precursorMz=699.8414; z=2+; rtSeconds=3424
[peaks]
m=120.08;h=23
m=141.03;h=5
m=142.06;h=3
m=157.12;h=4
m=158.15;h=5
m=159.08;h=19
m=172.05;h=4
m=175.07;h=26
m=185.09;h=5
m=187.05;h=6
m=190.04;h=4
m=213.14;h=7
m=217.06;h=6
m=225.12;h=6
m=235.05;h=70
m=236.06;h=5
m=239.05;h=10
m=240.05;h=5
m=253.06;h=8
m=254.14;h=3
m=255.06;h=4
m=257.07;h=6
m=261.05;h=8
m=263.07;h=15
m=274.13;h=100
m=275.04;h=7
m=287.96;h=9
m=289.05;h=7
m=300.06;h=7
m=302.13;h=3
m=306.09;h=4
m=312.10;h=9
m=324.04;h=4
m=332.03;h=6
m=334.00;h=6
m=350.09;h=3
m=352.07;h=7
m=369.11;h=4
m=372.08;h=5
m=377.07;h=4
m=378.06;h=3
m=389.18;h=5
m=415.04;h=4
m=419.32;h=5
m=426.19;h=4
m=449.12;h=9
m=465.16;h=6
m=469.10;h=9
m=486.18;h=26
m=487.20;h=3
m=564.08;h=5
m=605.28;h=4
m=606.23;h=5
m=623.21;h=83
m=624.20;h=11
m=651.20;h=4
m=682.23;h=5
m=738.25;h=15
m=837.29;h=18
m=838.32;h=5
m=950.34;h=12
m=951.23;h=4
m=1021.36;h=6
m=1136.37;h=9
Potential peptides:
1. DFN(+0.98)AIVDHPDVR 98%
Modified residues: deamidation on N3
Calculated monoisotopic mass: 1397.6575 Da
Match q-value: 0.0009
Measured neutral mass: 1397.668 Da
Order not shown by the fragments: D1-F2
Peak labels:
y2 274.13
y5 623.21
a2 235.05
y4 486.18
y1 175.07
immonium F 120.08
y7 837.29
b2 263.07
y6 738.25
y8 950.34
y5+i 624.20
b4 449.12
y10 1136.37
y4-NH3 469.10
y9 1021.36
y2-NH3 257.07
y3 389.18
y5-NH3 606.23
y3-NH3 372.08
y7²⁺ 419.32
y7+i 838.32
y1-H2O 157.12
y8+i 951.23
y5-H2O 605.28
a3 350.09
b3 378.06
y4+i 487.20

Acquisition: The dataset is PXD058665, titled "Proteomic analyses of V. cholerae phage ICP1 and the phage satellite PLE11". Species in the dataset: Vibrio cholerae O1 biovar El Tor str. N16961 and Vibrio phage ICP1_2006_E. Conditions of this sample: strain: ICP1_2006_Dha_E deltaCRISPR deltacas2-3; material: purified ICP1 virions; genotype: PLE-negative host; treatment: infection with ICP1_2006_Dha_E deltaCRISPR deltacas2-3 at MOI 2.5. Protein cleavage by trypsin. These are HCD spectra acquired on Orbitrap Fusion Lumos. Expect fragment mass errors of up to 0.5 m/z.